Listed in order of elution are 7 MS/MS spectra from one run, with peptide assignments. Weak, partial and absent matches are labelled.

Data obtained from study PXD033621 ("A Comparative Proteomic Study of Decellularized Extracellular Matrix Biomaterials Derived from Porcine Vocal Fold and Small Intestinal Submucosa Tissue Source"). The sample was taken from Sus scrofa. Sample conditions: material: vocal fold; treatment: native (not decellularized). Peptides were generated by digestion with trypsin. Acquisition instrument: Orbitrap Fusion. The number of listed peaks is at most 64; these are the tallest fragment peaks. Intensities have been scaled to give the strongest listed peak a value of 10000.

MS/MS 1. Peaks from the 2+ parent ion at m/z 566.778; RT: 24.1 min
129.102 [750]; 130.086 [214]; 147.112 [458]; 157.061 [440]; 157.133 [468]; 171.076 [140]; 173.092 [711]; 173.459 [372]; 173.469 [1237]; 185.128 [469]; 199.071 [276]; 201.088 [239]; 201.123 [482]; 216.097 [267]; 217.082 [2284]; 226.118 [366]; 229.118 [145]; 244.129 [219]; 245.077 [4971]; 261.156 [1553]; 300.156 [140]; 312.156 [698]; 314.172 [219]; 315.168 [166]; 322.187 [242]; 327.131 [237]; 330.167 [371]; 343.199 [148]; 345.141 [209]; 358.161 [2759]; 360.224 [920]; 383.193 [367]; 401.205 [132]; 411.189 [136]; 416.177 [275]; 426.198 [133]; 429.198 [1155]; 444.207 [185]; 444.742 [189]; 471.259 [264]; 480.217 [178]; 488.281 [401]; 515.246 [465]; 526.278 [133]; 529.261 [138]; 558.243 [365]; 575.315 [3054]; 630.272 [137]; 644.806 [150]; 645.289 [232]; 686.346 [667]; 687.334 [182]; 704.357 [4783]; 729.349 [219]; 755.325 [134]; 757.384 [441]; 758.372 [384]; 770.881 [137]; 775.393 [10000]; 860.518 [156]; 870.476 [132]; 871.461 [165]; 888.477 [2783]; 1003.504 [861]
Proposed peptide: TAN(+0.98)LNEEVNK
Confidence: 0.85
Formula: C46H77N13O20
Explained intensity: 12%
Bonds covered: 6 of 9
Neutral mass: 1131.541 Da
Peak labels: 147.11 = y1, 261.16 = y2, 360.22 = y3, 173.09 = b2, 401.21 = b4, 515.25 = b5, 129.10 = y1-H2O, 130.09 = y1-NH3, 244.13 = y2-NH3, 343.20 = y3-NH3, 471.26 = y4-H2O, 383.19 = b4-H2O, 755.33 = b7-H2O

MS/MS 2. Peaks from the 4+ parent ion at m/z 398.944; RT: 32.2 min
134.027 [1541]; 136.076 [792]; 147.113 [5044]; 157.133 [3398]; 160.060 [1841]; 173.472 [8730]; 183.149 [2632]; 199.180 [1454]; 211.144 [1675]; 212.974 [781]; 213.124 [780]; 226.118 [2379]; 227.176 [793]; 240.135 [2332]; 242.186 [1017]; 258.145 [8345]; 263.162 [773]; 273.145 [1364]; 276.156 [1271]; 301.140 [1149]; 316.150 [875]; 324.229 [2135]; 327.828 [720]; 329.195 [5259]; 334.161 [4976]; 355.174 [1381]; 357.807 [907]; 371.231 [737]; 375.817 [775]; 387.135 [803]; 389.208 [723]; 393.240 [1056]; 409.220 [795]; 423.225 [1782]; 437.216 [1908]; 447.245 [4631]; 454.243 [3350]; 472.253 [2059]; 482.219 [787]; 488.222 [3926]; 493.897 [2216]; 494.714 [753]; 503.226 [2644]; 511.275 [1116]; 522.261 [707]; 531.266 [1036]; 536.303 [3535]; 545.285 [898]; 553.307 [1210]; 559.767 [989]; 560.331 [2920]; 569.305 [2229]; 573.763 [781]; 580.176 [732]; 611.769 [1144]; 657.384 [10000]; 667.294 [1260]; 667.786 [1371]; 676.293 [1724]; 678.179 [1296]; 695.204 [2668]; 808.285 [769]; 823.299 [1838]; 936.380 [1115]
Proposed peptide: not identified
Neutral mass: 1591.747 Da

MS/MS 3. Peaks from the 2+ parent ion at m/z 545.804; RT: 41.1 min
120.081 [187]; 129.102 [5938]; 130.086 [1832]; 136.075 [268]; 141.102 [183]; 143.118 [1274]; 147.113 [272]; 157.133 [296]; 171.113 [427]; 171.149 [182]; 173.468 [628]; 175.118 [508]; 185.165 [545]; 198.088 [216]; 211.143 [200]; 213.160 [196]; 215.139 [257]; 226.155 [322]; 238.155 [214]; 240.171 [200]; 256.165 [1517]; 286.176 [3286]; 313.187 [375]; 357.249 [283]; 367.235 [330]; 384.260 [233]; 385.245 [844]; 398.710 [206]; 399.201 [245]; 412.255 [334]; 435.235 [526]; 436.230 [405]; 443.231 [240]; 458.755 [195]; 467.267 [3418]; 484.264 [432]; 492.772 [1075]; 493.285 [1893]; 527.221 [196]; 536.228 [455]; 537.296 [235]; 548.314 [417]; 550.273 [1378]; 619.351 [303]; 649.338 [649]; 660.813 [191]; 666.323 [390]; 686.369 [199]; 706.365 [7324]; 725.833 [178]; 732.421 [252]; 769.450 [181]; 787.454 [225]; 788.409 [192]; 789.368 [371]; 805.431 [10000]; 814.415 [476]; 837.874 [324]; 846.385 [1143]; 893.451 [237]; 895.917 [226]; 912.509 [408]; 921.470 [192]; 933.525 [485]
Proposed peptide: unknown
Neutral mass: 1089.593 Da

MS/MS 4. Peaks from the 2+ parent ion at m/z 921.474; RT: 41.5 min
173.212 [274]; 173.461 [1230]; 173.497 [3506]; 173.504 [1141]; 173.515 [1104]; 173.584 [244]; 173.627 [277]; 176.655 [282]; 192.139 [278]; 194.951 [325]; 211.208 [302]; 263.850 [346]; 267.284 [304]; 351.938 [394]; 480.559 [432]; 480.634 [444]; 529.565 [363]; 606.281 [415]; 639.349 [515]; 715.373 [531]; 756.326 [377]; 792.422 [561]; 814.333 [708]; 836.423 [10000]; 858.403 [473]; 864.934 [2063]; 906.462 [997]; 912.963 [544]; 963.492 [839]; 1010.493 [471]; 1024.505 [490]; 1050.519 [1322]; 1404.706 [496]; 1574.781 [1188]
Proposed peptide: IGPP(+15.99)GPSGISGPP(+15.99)GPP(+15.99)GPAGK
Confidence: 0.30
Neutral mass: 1840.933 Da
Peak labels: 639.35 = y7, 906.46 = y10, 963.49 = y11, 1050.52 = y12, 1404.71 = y16, 1574.78 = y18, 836.42 = y19(2+), 864.93 = y20(2+), 792.42 = b9, 912.96 = precursor-NH3(2+)

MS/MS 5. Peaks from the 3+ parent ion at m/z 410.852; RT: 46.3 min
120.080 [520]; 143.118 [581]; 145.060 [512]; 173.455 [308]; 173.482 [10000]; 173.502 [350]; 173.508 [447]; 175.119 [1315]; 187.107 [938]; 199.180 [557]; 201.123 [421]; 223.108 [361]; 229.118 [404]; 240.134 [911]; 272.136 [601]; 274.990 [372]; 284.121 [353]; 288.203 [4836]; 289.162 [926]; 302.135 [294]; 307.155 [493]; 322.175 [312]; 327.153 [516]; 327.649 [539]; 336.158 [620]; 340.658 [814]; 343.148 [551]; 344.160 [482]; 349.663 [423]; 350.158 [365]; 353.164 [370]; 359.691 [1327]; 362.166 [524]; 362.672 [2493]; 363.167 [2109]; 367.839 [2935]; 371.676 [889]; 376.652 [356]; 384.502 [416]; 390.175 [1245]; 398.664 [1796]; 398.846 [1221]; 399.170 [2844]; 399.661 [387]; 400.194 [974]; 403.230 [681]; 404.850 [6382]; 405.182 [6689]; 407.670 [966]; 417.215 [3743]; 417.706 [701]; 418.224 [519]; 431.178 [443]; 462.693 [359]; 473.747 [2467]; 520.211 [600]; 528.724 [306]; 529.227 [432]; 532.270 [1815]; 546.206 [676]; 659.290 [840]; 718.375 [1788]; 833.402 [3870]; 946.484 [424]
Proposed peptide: unknown
Neutral mass: 1229.534 Da

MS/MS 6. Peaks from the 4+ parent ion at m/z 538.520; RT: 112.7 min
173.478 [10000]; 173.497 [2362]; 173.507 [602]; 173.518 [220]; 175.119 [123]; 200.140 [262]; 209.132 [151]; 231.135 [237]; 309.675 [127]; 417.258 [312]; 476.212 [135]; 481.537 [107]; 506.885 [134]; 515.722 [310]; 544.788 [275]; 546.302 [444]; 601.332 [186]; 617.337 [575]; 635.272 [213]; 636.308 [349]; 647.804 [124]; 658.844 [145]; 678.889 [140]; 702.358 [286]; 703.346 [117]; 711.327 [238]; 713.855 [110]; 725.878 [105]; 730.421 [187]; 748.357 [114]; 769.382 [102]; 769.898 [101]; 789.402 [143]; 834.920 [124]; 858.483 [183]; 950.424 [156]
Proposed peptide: NLQQEISDLTEQIAEGGKR, carrying a sodium ion in place of a proton (+21.982 Da) at an undetermined site
Confidence: 0.90
Neutral mass: 2150.051 Da
Peak labels: 175.12 = y1, 417.26 = y4, 209.13 = y4(2+), 546.30 = y5, 617.34 = y6, 730.42 = y7, 858.48 = y8, 544.79 = y10(2+), 601.33 = y11(2+), 658.84 = y12(2+), 702.36 = y13(2+), 635.27 = b5, 748.36 = b6, 950.42 = b8, 200.14 = a2

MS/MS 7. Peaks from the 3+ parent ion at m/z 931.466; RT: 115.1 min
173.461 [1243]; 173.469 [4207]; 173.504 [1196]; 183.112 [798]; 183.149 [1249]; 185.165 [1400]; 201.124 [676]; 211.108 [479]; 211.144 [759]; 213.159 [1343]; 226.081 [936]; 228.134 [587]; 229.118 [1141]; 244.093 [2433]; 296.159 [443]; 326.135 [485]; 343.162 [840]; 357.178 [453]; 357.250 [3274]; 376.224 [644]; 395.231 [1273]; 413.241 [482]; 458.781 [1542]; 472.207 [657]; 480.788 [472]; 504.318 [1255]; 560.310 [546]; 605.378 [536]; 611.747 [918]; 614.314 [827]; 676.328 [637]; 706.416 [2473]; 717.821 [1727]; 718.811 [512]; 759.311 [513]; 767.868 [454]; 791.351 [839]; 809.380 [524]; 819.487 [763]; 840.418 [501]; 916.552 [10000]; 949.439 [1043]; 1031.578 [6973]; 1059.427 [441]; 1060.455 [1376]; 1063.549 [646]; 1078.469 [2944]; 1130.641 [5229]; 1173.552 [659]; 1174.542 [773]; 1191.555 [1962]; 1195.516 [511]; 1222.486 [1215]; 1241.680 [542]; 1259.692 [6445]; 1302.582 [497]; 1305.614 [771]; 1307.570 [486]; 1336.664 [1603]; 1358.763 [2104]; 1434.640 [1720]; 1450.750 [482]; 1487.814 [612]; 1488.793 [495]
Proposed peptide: IVYN(+0.98)NADGTEINEVEVDPITTFPLK
Confidence: 0.50
Not ruled out: IVYNN(+0.98)ADGTEINEVEVDPITTFPLK [0.45]
Neutral mass: 2791.376 Da
Peak labels (top candidate): 357.25 = y3, 504.32 = y4, 605.38 = y5, 706.42 = y6, 819.49 = y7, 916.55 = y8, 458.78 = y8(2+), 1031.58 = y9, 1130.64 = y10, 1259.69 = y11, 1358.76 = y12, 1487.81 = y13, 213.16 = b2, 376.22 = b3, 676.33 = b6, 791.35 = b7, 949.44 = b9, 1078.47 = b10, 1191.56 = b11, 1305.61 = b12, 1434.64 = b13, 1241.68 = y11-H2O, 1060.46 = b10-H2O, 1173.55 = b11-H2O, 1174.54 = b11-NH3, 185.17 = a2, 183.15 = int. PI-CO, 201.12 = int. EV-CO, 211.11 = int. EV-H2O, 211.14 = int. PI, 226.08 = int. NE-H2O, 228.13 = int. IN, 229.12 = int. EV, 244.09 = int. NE, 343.16 = int. NEV, 357.18 = int. EIN, 413.24 = int. PITT, 472.21 = int. NEVE, 560.31 = int. PITTF